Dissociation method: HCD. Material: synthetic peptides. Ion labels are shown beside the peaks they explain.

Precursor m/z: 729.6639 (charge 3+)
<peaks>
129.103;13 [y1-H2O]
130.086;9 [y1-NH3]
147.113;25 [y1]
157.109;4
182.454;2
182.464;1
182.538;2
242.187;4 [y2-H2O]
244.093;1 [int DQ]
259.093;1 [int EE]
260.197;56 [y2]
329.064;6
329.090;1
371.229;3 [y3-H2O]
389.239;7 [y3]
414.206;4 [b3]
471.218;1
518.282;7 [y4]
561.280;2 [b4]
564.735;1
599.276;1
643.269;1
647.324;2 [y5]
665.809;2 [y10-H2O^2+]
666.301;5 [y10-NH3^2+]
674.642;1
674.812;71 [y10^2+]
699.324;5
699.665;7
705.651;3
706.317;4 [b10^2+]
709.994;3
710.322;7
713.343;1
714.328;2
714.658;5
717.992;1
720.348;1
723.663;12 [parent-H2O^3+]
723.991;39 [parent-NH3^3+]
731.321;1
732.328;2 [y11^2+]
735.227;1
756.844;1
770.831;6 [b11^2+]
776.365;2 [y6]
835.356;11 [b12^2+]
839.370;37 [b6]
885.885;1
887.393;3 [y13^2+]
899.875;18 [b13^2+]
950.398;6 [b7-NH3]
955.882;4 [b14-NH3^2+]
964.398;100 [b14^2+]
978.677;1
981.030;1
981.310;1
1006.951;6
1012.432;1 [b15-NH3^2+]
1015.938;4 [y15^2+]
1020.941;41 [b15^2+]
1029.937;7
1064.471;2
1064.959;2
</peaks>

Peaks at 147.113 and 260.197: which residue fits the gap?
The separation is 113.084, consistent with leucine or isoleucine (L/I) at residue mass 113.084.

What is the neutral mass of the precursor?
With 1.00728 as the proton mass, (m/z − 1.00728) × 3 = 2185.970 Da.

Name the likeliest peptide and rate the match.
* RQEFYDQC(+57.02)QREEEELK: very strong, 99%

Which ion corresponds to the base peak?
Identity of m/z 964.398: b14^2+ - the first 14 residues (RQEFYDQCQREEEE), charge 2+.

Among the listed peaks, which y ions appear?
y1, y2, y3, y4, y5, y6, y10, y11, y13 and y15.